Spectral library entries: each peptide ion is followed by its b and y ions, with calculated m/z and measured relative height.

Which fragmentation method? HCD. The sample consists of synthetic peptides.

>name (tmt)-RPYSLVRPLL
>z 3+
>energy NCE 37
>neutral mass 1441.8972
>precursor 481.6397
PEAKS
132.102:283 "y1"
193.639:333 "b1^2+"
245.186:100 "y2"
323.697:83 "b3^2+"
342.239:267 "y3"
367.213:217 "b4^2+"
386.271:100 "b1"
423.755:1000 "b5^2+"
473.290:567 "b6^2+"
498.340:200 "y4"
529.324:500 "y9^2+"
551.340:67 "b7^2+"
597.408:700 "y5"
710.492:350 "y6"
797.524:500 "y7"
846.503:83 "b5"
945.572:117 "b6"
960.588:83 "y8"
1057.641:150 "y9"

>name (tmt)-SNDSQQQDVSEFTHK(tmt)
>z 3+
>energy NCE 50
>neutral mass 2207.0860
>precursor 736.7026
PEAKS
257.171:90 "y2^2+"
307.695:20 "y3^2+"
317.202:130 "b1"
376.276:450 "y1"
431.245:230 "b2"
513.335:180 "y2"
546.272:1000 "b3"
614.382:60 "y3"
633.304:290 "b4"
761.363:160 "b5"
889.421:50 "b6"
1132.507:20 "b8"

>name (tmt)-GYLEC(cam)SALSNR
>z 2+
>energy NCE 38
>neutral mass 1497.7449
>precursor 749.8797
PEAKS
175.119:990 "y1"
287.192:740 "b1"
289.162:170 "y2"
376.194:190 "y3"
450.255:940 "b2"
489.278:90 "y4"
560.315:190 "y5"
563.339:800 "b3"
647.347:230 "y6"
692.382:1000 "b4"
807.378:670 "y7"
852.412:300 "b5"
936.420:380 "y8"
939.444:670 "b6"
1010.481:890 "b7"
1049.504:380 "y9"
1123.566:310 "b8"
1210.598:150 "b9"
1212.568:210 "y10"

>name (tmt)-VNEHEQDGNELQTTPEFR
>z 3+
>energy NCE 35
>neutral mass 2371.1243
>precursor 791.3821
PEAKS
175.119:250 "y1"
274.645:30 "y4^2+"
322.187:490 "y2"
329.239:130 "b1"
355.195:570 "b4^2+"
419.716:540 "b5^2+"
443.282:200 "b2"
451.230:30 "y3"
483.746:360 "b6^2+"
541.259:460 "b7^2+"
548.283:500 "y4"
569.770:240 "b8^2+"
572.324:1000 "b3"
626.791:450 "b9^2+"
649.330:230 "y5"
691.313:450 "b10^2+"
709.383:500 "b4"
747.855:80 "b11^2+"
750.378:530 "y6"
811.884:30 "b12^2+"
838.426:360 "b5"
862.408:60 "b13^2+"
878.437:550 "y7"
966.484:70 "b6"
991.521:390 "y8"
1081.511:90 "b7"
1120.563:140 "y9"
1138.533:40 "b8"
1234.606:80 "y10"
1252.576:40 "b9"
1291.628:200 "y11"
1381.618:40 "b10"
1406.655:120 "y12"
1494.702:20 "b11"
1534.713:60 "y13"
1663.756:20 "y14"

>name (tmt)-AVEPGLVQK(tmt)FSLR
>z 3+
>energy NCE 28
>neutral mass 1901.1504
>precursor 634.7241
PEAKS
175.119:420 "y1"
288.203:40 "y2"
301.207:300 "b1"
375.235:40 "y3"
400.276:220 "b2"
440.284:30 "y5^2+"
504.314:70 "y6^2+"
522.303:90 "y4"
529.318:730 "b3"
553.848:80 "y7^2+"
610.390:50 "y8^2+"
626.371:20 "b4"
638.901:20 "y9^2+"
683.393:440 "b5"
687.427:1000 "y10^2+"
690.934:190 "b9^2+"
751.948:160 "y11^2+"
764.469:110 "b10^2+"
796.477:310 "b6"
801.482:210 "y12^2+"
807.985:190 "b11^2+"
864.527:290 "b12^2+"
879.561:60 "y5"
895.545:90 "b7"
1007.620:120 "y6"
1023.604:20 "b8"
1106.688:70 "y7"
1276.794:30 "y9"
1373.847:180 "y10"
1502.889:20 "y11"

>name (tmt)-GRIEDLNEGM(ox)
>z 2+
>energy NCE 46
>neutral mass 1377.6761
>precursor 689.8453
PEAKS
166.053:200 "y1"
223.075:80 "y2"
287.192:60 "b1"
400.727:1000 "b5^2+"
443.293:100 "b2"
457.269:80 "b6^2+"
514.290:210 "b7^2+"
578.812:20 "b8^2+"
685.419:100 "b4"
800.446:360 "b5"
913.530:50 "b6"
1027.573:70 "b7"

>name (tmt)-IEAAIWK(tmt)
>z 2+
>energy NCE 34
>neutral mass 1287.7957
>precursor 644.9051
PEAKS
343.254:630 "b1"
376.276:660 "y1"
472.297:740 "b2"
543.334:460 "b3"
562.355:1000 "y2"
614.371:920 "b4"
675.439:520 "y3"
727.455:960 "b5"
746.476:410 "y4"
817.513:540 "y5"
913.534:220 "b6"
946.556:870 "y6"

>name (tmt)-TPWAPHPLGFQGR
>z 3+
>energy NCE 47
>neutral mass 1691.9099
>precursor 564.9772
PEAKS
175.119:190 "y1"
232.140:90 "y2"
331.218:1000 "b1"
360.199:50 "y3"
387.716:10 "y7^2+"
428.271:30 "b2"
460.253:20 "b6^2+"
507.267:40 "y4"
564.289:330 "y5"
614.350:520 "b3"
667.366:20 "b10^2+"
677.373:210 "y6"
685.387:540 "b4"
774.426:440 "y7"
911.485:30 "y8"
1008.537:20 "y9"

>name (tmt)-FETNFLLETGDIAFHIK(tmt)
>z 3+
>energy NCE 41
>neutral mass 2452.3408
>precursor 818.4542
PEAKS
313.713:250 "y3^2+"
376.276:1000 "y1"
377.239:140 "b1"
387.247:40 "y4^2+"
422.766:40 "y5^2+"
489.360:850 "y2"
506.281:200 "b2"
607.329:160 "b3"
626.419:450 "y3"
721.372:870 "b4"
773.487:170 "y4"
844.524:150 "y5"
868.440:830 "b5"
981.524:460 "b6"
1094.608:140 "b7"
1223.651:70 "b8"
1230.704:30 "y9"
1496.747:50 "b11"

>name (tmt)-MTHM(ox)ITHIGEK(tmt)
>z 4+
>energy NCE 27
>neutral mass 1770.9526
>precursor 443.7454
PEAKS
300.162:120 "b3^2+"
338.216:140 "y4^2+"
361.211:10 "b1"
366.519:150 "b7^3+"
373.680:120 "b4^2+"
376.276:310 "y1"
404.214:30 "b8^3+"
406.745:70 "y5^2+"
423.221:100 "b9^3+"
430.222:70 "b5^2+"
437.574:20 "y9^3+"
457.269:70 "y6^2+"
462.258:60 "b2"
466.235:50 "b10^3+"
480.746:120 "b6^2+"
505.318:200 "y2"
513.811:100 "y7^2+"
549.275:360 "b7^2+"
562.340:1000 "y3"
587.329:70 "y8^2+"
599.317:30 "b3"
675.424:80 "y4"
859.437:20 "b5"
960.484:50 "b6"

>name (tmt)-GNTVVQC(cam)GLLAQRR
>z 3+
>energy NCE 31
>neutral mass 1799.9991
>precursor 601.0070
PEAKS
175.119:10 "y1"
502.282:10 "b3"
601.351:1000 "b4"
700.419:20 "b5"
813.951:20 "b13^2+"

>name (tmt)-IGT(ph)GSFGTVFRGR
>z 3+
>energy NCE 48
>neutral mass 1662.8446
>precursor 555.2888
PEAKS
175.119:750 "y1"
194.624:60 "y3^2+"
232.140:770 "y2"
268.159:100 "y4^2+"
317.693:140 "y5^2+"
343.254:1000 "b1"
368.217:90 "y6^2+"
388.242:90 "y3"
396.727:180 "y7^2+"
400.276:670 "b2"
470.262:140 "y8^2+"
513.778:70 "y9^2+"
535.310:140 "y4"
542.288:90 "y10^2+"
634.378:80 "y5"
735.426:60 "y6"
792.448:140 "y7"
939.516:20 "y8"

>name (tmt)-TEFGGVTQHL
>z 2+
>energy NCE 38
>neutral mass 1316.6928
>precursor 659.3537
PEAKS
269.161:1000 "y2"
331.218:100 "b1"
397.219:30 "y3"
460.260:250 "b2"
498.267:60 "y4"
593.806:50 "b9^2+"
607.329:130 "b3"
664.350:140 "b4"
711.378:10 "y7"
721.372:640 "b5"
820.440:480 "b6"
858.447:10 "y8"
921.488:320 "b7"
1049.547:320 "b8"

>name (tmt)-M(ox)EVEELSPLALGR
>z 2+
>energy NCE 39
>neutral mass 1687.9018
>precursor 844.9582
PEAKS
175.119:1000 "y1"
232.140:344 "y2"
345.224:250 "y3"
377.206:219 "b1"
416.262:328 "y4"
506.248:234 "b2"
529.346:31 "y5"
592.338:47 "y11^2+"
605.317:172 "b3"
626.398:578 "y6"
713.430:453 "y7"
734.359:94 "b4"
826.515:672 "y8"
863.402:234 "b5"
955.557:500 "y9"
976.486:94 "b6"
1063.518:172 "b7"
1084.600:422 "y10"
1183.668:453 "y11"
1312.711:359 "y12"